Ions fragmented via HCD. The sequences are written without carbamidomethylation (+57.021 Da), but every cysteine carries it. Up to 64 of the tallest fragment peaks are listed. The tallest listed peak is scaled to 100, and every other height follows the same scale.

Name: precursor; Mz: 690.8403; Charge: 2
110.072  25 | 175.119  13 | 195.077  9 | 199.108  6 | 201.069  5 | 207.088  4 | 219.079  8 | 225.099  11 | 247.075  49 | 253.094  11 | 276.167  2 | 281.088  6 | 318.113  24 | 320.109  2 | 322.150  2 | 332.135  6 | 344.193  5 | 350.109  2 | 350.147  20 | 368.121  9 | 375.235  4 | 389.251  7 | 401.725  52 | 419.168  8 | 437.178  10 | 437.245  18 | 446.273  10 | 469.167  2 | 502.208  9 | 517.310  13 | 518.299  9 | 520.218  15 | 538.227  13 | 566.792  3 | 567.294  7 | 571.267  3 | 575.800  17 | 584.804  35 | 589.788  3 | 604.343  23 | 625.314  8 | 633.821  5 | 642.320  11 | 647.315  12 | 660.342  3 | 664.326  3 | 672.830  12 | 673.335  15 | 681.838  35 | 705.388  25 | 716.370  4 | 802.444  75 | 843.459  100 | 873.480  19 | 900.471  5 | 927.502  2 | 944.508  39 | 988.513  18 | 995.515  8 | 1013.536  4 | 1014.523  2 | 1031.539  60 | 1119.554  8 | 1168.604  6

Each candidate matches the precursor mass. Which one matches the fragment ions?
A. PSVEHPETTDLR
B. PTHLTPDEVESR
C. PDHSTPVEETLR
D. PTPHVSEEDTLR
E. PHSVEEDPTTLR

Final answer: C, PDHSTPVEETLR.

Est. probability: 99%
Peak assignments:
110.072	imm(H)
175.119	y(1)
195.077	b(2)-H2O
199.108	internal TP
207.088	internal HS-H2O
225.099	internal HS
253.094	internal DH
322.150	a(3)
332.135	b(3)-H2O
350.147	b(3)
389.251	y(3)
419.168	b(4)-H2O
437.178	b(4)
518.299	y(4)
520.218	b(5)-H2O
538.227	b(5)
575.800	y(10)-H2O²⁺
584.804	y(10)²⁺
642.320	y(11)²⁺
681.838	precursor-H2O²⁺
843.459	y(7)
944.508	y(8)
1013.536	y(9)-H2O
1031.539	y(9)
1168.604	y(10)